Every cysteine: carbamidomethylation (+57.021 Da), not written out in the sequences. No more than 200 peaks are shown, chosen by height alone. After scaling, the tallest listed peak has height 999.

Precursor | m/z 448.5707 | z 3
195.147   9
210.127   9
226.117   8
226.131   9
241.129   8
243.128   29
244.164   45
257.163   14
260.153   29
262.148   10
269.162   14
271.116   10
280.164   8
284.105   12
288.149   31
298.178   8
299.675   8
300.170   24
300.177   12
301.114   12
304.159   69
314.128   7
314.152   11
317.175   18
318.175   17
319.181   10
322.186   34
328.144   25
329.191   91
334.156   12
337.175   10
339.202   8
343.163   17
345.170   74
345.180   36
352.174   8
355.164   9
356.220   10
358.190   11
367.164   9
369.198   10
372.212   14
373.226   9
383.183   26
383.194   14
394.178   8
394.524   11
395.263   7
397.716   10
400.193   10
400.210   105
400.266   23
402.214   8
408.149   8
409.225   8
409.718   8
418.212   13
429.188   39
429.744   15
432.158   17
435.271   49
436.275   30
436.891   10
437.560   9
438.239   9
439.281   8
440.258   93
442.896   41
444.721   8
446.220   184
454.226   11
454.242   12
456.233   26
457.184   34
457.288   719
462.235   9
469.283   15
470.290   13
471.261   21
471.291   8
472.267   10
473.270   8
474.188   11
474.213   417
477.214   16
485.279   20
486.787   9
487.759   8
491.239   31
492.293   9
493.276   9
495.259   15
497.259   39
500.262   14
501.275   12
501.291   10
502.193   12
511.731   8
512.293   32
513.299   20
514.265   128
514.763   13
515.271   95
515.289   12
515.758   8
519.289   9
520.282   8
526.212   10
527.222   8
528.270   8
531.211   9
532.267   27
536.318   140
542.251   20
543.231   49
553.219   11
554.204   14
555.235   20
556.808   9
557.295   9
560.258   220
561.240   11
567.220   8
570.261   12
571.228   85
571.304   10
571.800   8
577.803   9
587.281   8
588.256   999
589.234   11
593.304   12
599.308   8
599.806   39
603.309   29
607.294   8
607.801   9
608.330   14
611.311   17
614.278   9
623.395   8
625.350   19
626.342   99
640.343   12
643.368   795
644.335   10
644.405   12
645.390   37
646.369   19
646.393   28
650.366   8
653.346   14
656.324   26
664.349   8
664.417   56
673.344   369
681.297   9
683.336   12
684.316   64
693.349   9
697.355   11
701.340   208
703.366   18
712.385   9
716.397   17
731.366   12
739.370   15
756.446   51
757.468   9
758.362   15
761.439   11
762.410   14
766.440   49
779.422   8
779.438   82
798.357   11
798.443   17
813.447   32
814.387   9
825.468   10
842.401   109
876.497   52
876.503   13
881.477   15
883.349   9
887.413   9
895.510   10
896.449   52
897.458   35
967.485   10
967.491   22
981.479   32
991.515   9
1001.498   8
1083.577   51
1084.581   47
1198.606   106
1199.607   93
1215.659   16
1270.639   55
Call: RMGENLWGRPK (secure)
Formula: C58H94N20O15S; Theoretical neutral mass: 1342.6928 Da; Mass error: -1.9 ppm; Share of listed intensity explained: 59%; Species: Caulobacter vibrioides; Measured neutral mass: 1342.690 Da; Residues the ladder does not order: R1-M2, P10-K11
Labelled peaks: y2 244.16 | a2 260.15 | b2 288.15 | int LW 300.17 | int GEN 301.11 | a3 317.18 | y5++ 322.19 | b3-NH3 328.14 | b3 345.17 | int WGR 400.21 | y3 400.27 | y4-H2O 439.28 | y4-NH3 440.26 | precursor-NH3+++ 442.90 | a4 446.22 | b4-NH3 457.18 | y4 457.29 | b4 474.21 | int WGRP 497.26 | a5 560.26 | b5-NH3 571.23 | b5 588.26 | y5-NH3 626.34 | y5 643.37 | a6 673.34 | b6-NH3 684.32 | b6 701.34 | y6 756.45 | b7 887.41

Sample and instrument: Sample source (organism): Caulobacter vibrioides NA1000. Conditions of this sample: strain: NA1000; material: whole cells. The protease here was trypsin. Mass spectrometer used: timsTOF Pro.